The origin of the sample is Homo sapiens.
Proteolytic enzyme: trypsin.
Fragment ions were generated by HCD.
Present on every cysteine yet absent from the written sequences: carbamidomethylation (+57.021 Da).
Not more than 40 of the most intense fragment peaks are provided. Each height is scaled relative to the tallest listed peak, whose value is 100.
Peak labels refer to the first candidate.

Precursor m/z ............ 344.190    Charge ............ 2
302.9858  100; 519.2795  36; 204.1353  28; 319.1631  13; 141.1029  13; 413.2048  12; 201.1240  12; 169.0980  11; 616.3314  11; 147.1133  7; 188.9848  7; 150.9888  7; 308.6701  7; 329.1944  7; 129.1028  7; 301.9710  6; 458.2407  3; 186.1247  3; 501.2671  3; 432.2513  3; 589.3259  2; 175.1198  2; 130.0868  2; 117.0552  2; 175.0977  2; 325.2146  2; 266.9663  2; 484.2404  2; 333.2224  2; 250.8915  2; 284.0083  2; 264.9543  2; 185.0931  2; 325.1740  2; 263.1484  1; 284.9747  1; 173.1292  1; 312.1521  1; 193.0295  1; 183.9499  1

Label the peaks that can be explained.
147.11 y1 +K
204.14 y2 +G
319.16 y3 +D
432.25 y4 +I
519.28 y5 +S
616.33 y6 +P
308.67 y6 2+
169.10 b2 +AP
484.24 b5 +SID
129.10 y1-H2O
130.09 y1-NH3
186.12 y2-H2O
501.27 y5-H2O
141.10 a2
173.13 int(SI-CO)
185.09 int(PS)
201.12 int(SI)
413.20 int(PSID)

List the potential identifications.
1) APSIDGK, probability 0.90

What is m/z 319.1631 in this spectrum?
That peak, m/z 319.1631, is y3: the last 3 residues (DGK), charge 1+.